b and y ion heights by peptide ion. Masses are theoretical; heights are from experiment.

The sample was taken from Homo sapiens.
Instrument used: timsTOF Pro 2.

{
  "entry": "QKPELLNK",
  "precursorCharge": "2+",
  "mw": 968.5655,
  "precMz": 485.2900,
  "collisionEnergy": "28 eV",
  "mz_values": [257.161, 261.156, 374.240, 483.256, 487.324, 596.340, 616.366, 709.424, 713.419, 823.467, 841.514],
  "intensity_values": [7, 18, 15, 10, 10, 5, 15, 7, 100, 5, 9],
  "ion": ["b2", "y2", "y3", "b4", "y4", "b5", "y5", "b6", "y6", "b7", "y7"]
}

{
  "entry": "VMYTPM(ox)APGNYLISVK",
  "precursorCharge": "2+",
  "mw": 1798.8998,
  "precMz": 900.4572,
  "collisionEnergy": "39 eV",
  "mz_values": [246.181, 394.180, 495.227, 592.280, 739.315, 810.352, 990.562, 1061.599, 1305.687],
  "intensity_values": [62, 84, 52, 65, 60, 61, 73, 16, 100],
  "ion": ["y2", "b3", "b4", "b5", "b6", "b7", "y9", "y10", "y12"]
}

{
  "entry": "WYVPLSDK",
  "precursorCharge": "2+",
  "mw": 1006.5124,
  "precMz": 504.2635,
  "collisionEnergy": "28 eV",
  "mz_values": [262.140, 349.172, 350.150, 449.218, 462.256, 559.309, 658.377, 659.355, 746.387, 821.440, 861.414],
  "intensity_values": [15, 20, 22, 13, 20, 97, 100, 9, 11, 40, 6],
  "ion": ["y2", "y3", "b2", "b3", "y4", "y5", "y6", "b5", "b6", "y7", "b7"]
}

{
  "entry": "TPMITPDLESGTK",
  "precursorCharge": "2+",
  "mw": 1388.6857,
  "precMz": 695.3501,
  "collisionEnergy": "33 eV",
  "mz_values": [330.148, 392.214, 443.232, 521.257, 544.280, 634.341, 756.360, 846.420, 947.468, 998.486, 1060.552, 1085.518, 1191.593, 1288.645],
  "intensity_values": [59, 16, 54, 32, 36, 39, 29, 100, 43, 36, 46, 26, 46, 21],
  "ion": ["b3", "y4", "b4", "y5", "b5", "y6", "b7", "y8", "y9", "b9", "y10", "b10", "y11", "y12"]
}

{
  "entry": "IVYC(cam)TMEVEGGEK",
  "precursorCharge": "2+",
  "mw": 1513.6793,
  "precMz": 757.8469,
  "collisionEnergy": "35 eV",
  "mz_values": [213.160, 376.223, 390.198, 519.241, 536.254, 618.309, 637.301, 747.352, 878.392, 979.440, 1125.495, 1139.471, 1302.534],
  "intensity_values": [83, 61, 80, 53, 92, 100, 83, 17, 54, 64, 80, 34, 87],
  "ion": ["b2", "b3", "y4", "y5", "b4", "y6", "b5", "y7", "y8", "y9", "b9", "y10", "y11"]
}

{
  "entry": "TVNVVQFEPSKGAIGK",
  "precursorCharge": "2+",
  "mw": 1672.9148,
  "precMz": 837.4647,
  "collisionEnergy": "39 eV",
  "mz_values": [315.166, 445.277, 513.303, 573.372, 641.362, 757.457, 788.430, 886.499, 917.473, 1014.525, 1033.568, 1161.626, 1260.695, 1357.711],
  "intensity_values": [100, 49, 60, 50, 42, 73, 9, 32, 18, 49, 47, 10, 45, 21],
  "ion": ["b3", "y5", "b5", "y6", "b6", "y8", "b7", "y9", "b8", "b9", "y10", "y11", "y12", "b13"]
}

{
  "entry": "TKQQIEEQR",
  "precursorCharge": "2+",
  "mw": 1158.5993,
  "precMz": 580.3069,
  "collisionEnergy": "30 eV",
  "mz_values": [230.150, 358.208, 432.220, 486.267, 561.263, 599.351, 674.347, 728.394, 802.405, 857.436, 930.464, 985.495, 1058.559],
  "intensity_values": [72, 83, 44, 50, 73, 10, 62, 49, 100, 50, 93, 36, 86],
  "ion": ["b2", "b3", "y3", "b4", "y4", "b5", "y5", "b6", "y6", "b7", "y7", "b8", "y8"]
}

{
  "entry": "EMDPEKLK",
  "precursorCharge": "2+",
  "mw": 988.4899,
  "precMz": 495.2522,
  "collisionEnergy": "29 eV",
  "mz_values": [260.197, 261.090, 388.292, 517.334, 602.213, 614.387, 729.414, 730.308, 843.392, 860.455],
  "intensity_values": [33, 12, 75, 21, 24, 48, 100, 23, 12, 19],
  "ion": ["y2", "b2", "y3", "y4", "b5", "y5", "y6", "b6", "b7", "y7"]
}